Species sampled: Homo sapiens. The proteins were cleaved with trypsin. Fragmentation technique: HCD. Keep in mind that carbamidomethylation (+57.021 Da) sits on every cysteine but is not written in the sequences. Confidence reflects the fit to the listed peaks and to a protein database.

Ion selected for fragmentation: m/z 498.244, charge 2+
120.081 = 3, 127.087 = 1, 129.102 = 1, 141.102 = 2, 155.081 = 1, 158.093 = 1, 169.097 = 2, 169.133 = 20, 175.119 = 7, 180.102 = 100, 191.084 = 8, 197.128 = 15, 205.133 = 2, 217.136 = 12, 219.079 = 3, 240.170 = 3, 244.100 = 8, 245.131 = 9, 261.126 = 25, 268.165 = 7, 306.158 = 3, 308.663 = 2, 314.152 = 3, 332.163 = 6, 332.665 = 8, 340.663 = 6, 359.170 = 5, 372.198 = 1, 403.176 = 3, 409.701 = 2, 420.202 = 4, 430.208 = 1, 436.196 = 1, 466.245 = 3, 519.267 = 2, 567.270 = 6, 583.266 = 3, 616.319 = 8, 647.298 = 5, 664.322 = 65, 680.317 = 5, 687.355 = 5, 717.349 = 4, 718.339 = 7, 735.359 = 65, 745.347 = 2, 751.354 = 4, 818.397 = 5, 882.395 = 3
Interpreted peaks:
y6: 735.359
y5: 664.322
b2: 261.126
b2-CH4SO: 197.128
int M(ox)A-CO: 191.084
y5(2+): 332.665
y1: 175.119
b3-CH4SO: 268.165
y6-NH3: 718.339
b3: 332.163
y4: 567.270
int PFN: 359.170
y7-CH4SO: 818.397
y5-NH3: 647.298
y3: 420.202
int M(ox)A: 219.079
y2: 306.158
y7: 882.395
b3-H2O: 314.152
prec-CH4SO(2+): 466.245
F immonium: 120.081
y3-NH3: 403.176
int AP-CO: 141.102
int AP: 169.097
y1-NH3: 158.093
int APFN: 430.208
Plausible peptides:
1. LM(ox)APFNMR, 99%